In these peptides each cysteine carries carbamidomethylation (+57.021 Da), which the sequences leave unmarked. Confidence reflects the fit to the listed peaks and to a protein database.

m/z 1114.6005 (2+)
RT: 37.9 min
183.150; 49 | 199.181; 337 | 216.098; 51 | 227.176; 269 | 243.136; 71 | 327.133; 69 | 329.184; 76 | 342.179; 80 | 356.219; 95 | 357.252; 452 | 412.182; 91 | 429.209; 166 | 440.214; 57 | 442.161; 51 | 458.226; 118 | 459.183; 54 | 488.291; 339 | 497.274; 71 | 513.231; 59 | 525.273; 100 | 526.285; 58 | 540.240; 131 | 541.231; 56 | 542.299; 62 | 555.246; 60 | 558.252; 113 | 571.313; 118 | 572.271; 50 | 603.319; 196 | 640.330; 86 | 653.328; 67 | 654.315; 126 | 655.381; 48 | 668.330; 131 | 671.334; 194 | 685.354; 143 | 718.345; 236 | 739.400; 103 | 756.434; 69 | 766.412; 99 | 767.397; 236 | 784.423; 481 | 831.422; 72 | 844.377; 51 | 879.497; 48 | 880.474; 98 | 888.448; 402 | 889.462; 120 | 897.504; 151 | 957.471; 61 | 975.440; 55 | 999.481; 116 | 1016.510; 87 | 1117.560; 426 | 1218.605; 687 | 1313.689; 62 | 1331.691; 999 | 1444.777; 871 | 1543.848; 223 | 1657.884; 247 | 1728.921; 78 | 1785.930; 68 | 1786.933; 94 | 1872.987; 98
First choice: ILESGANVILTTQGIDDMPLK
Match confidence: 99%
PTMs: none
Chemical formula: C97H166N24O33S
Precursor error: +4.2 ppm
Intensity explained: 76%
Annotated peaks: 357.252 -> y3; 488.291 -> y4; 603.319 -> y5; 718.345 -> y6; 888.448 -> y8; 1016.510 -> y9; 1117.560 -> y10; 1218.605 -> y11; 1331.691 -> y12; 1444.777 -> y13; 1543.848 -> y14; 1657.884 -> y15; 1728.921 -> y16; 1785.930 -> y17; 1872.987 -> y18; 227.176 -> b2; 356.219 -> b3; 571.313 -> b6; 685.354 -> b7; 784.423 -> b8; 897.504 -> b9; 999.481 -> y9-NH3; 1313.689 -> y12-H2O; 668.330 -> b7-NH3; 766.412 -> b8-H2O; 767.397 -> b8-NH3; 879.497 -> b9-H2O; 880.474 -> b9-NH3; 199.181 -> a2; 216.098 -> int SGA; 243.136 -> int LE; 342.179 -> int GANV; 1786.933 -> y17 M+1

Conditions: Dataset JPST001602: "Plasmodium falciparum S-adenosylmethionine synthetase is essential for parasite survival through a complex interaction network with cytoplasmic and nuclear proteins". Experimental condition: organism: Plasmodium falciparum; strain: NF54; extract: streptavidin pull-down of biotinylated proteins; method: nanoLC-MS/MS Orbitrap Exploris 480 DDA positive mode. Proteolysis was carried out with trypsin. Fragmentation used: HCD.